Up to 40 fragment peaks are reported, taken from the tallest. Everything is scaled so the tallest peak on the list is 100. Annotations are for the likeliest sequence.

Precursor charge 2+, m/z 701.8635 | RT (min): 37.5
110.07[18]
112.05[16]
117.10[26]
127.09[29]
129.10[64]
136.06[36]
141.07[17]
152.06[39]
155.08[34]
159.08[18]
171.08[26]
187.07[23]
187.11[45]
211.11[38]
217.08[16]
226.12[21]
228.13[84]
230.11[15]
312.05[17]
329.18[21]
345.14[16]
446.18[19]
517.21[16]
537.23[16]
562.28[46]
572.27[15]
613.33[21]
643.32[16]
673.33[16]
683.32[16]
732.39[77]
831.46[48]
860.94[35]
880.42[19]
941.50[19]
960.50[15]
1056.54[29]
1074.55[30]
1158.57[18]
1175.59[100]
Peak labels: 1175.59 y11, 228.13 b2, 732.39 y7, 831.46 y8, 562.28 y5, 211.11 b2-NH3, 1074.55 y10, 1056.54 y10-H2O, 187.07 AD internal, 329.18 b3, 1158.57 y11-NH3, 159.08 AD-CO internal, 345.14 TNE internal, 643.32 y12-H2O²⁺, 217.08 y2-H2O, 572.27 b5, 960.50 y9, 230.11 QT internal
Ranked matches:
- VQTNEVGLKQADT: very high
Calculated monoisotopic mass: 1401.7100 Da
Error: +1.8 ppm
Backbone bonds with an ion: 6 of 12
Source protein: Carbamoyl-phosphate synthase [ammonia], mitochondrial (CPS1, P31327)
Position in protein: 469-481

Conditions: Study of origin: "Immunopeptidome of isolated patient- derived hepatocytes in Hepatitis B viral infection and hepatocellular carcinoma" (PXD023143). This one is from Homo sapiens. HLA-I immunoprecipitation from isolated hepatocytes; peptides eluted with 0.15% TFA, 10 kDa filtered, C18/HLB desalted; nanoLC (50 cm C18, 2 h gradient) on Orbitrap Fusion Lumos, positive mode, DDA with HCD fragmentation. Conditions of this sample: extract: HLA-I bound peptides (immunoprecipitation). Digestion enzyme: none used. MS2 spectra: HCD, acquired on Orbitrap Fusion Lumos.